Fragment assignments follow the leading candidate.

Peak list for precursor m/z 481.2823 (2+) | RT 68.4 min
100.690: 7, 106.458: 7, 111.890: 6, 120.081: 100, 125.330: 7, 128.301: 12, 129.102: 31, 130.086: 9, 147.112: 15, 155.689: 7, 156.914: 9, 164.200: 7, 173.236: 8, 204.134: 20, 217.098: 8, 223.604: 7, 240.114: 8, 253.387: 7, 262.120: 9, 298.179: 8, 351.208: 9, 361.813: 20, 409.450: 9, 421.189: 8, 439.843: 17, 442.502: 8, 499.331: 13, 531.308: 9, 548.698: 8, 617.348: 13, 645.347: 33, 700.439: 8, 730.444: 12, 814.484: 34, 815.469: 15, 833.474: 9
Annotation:
147.112,y1 +K
204.134,y2 +G
700.439,y6
814.484,y7 +N
262.120,b2 +FN
531.308,b4 +IR
645.347,b5 +N
129.102,y1-18
130.086,y1-17
617.348,a5
120.081,immonium F
ID: FNIRNIGK
Reliability: 99%
Mods: none
Formula: C43H72N14O11
Calculated mass: 960.5505 Da
Bonds covered: 6 of 7
Protein: Small ribosomal subunit protein eS1 (RPS3A, P61247)
Residues: 39-46
Protein's organism: Homo sapiens

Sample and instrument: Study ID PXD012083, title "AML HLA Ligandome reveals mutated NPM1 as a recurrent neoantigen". This sample is of Homo sapiens origin. The sample: material: peripheral blood mononuclear cells; clinical group: acute myeloid leukemia; extract: HLA-bound peptides (immunoprecipitation). Peptides analyzed as is, no protease digest. Frag. method: HCD.